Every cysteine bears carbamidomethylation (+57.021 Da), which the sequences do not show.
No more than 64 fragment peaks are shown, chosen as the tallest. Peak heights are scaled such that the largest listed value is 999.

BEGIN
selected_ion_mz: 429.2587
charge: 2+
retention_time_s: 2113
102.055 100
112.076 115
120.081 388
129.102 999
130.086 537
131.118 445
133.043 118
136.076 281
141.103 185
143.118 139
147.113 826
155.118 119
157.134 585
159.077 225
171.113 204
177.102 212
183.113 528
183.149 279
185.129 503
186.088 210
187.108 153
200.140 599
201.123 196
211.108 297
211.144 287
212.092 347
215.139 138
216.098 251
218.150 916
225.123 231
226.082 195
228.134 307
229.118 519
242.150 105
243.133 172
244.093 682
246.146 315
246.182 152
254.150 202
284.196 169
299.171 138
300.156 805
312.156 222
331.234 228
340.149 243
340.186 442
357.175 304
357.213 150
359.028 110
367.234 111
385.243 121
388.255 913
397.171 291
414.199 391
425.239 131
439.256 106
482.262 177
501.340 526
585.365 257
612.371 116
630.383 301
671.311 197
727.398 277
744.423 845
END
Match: INELGLAK (0.99)
Modifications: none
Molecular formula: C38H68N10O12
Theoretical neutral mass: 856.5018 Da
Bonds covered: 7 of 7
Protein: Asparagine--tRNA ligase (asnS, A0AAE6M6Y3)
Order taken from the database: none
Annotation: imm(E) at 102.055, y1-H2O at 129.102, y1-NH3 at 130.086, y1 at 147.113, a2 at 200.140, y2-NH3 at 201.123, b2-NH3 at 211.108, y2 at 218.150, b2 at 228.134, internal-GLA at 242.150, internal-LGL at 284.196, internal-ELG at 300.156, y3 at 331.234, b3-NH3 at 340.149, b3 at 357.175, y4 at 388.255, internal-NELG at 414.199, y5 at 501.340, y6-H2O at 612.371, y6 at 630.383, y7-NH3 at 727.398, y7 at 744.423

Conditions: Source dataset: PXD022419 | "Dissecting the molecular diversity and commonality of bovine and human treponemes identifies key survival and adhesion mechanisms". The sample: material: cell pellet. The peptides come from proteins digested with trypsin. These spectra were measured on Q Exactive.